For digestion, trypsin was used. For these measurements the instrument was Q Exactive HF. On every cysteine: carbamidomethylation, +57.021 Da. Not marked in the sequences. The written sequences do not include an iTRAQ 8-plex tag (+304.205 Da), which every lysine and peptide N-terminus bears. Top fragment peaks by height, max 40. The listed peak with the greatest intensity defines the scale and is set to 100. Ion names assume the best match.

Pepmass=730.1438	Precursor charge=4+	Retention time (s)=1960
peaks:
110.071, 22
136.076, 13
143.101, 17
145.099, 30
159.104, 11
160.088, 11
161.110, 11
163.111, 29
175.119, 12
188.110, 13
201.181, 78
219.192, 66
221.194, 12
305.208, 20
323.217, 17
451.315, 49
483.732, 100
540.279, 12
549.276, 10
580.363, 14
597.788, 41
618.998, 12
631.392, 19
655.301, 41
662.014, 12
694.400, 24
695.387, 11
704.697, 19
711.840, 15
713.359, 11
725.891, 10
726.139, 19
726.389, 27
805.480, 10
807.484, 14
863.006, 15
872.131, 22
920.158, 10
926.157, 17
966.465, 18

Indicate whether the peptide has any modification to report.
No modifications to list.

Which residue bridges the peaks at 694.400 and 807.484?
For a gap of 113.084, the match is leucine or isoleucine (L/I), with residue mass 113.084.

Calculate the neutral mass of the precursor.
2916.546 Da, where the mass equals 4 times (m/z − 1.00728).

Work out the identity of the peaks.
451.315 (y1); 580.363 (y2); 694.400 (y3); 807.484 (y4); 805.480 (y8^2); 863.006 (y9^2); 966.465 (b5); 483.732 (b5^2); 540.279 (b6^2); 725.891 (parent-NH3^4); 726.139 (parent-NH3^4 iso1); 726.389 (parent-NH3^4 iso2)

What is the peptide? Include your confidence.
RCETDLNDLKEQLNEK
Assignment confidence: 90%

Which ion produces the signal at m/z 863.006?
The peak at m/z 863.006 is assigned to y9^2, which represents the last 9 residues (DLKEQLNEK), charge 2+.

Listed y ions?
y1, y2, y3, y4, y8 and y9.

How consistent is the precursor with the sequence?
Calculation gives m/z 730.1509, hence an error of -9.7 ppm.

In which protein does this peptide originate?
Putative myosin heavy chain, non-muscle-like (C7M84_023302, A0A3R7MQU7), residues 588 to 603.